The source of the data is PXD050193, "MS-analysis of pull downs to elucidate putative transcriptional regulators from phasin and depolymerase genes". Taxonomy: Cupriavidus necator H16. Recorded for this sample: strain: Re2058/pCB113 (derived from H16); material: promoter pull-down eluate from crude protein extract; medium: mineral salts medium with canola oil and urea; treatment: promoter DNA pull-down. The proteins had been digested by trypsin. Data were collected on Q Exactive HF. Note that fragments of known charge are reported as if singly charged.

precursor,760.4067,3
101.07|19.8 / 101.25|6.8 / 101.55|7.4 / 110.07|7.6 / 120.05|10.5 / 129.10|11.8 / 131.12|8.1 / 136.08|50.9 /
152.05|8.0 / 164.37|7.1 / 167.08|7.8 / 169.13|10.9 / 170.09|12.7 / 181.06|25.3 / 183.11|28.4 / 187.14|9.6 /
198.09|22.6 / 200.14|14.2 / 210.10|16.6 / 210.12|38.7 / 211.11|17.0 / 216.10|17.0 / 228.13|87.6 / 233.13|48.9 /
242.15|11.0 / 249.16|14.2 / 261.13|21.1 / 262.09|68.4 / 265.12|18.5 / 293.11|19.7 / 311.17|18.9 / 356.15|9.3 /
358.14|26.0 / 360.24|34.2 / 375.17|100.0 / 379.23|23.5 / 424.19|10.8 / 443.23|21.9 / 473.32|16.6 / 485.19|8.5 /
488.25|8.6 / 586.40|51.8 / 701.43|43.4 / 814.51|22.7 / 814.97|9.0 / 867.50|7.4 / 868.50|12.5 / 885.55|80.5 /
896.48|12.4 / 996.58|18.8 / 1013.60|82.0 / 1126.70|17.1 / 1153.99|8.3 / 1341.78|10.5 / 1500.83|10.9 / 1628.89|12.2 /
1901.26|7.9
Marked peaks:
ion	m/z
y3 +GRK	360.24
y4 +L	473.32
y5 +L	586.40
y6 +D	701.43
y7 +L	814.51
y8 +A	885.55
y9 +Q	1013.60
y10 +I	1126.70
y12 +NT	1341.78
y15 +EGT	1628.89
y16++ +Y	896.48
b2 +IN	228.13
b3 +M[+15.9949]	375.17
b4 +I	488.25
y1-H2O	129.10
y9-NH3	996.58
b2-H2O	210.12
b2-NH3	211.11
b3-CH4SO	311.17
b3-NH3	358.14
a2	200.14
TN-H2O internal	198.09
TN internal	216.10
M[+15.9949]I-CO internal	233.13
IQ internal	242.15
M[+15.9949]I internal	261.13
NM[+15.9949] internal	262.09
YE-CO internal	265.12
YE internal	293.11
M[+15.9949]IY internal	424.19
Q immonium	101.07
Y immonium	136.08
Matches:
1) INM[+15.9949]IYEGTNTIQALDLLGRK 0.99
PTMs: oxidation on M3
Mass error: -0.4 ppm
Bond coverage: 13 of 19
Source protein: 3-methylmercaptopropionyl-CoA dehydrogenase (acaD, Q0KEG1)
Residues: 437-456
Taxon: Cupriavidus necator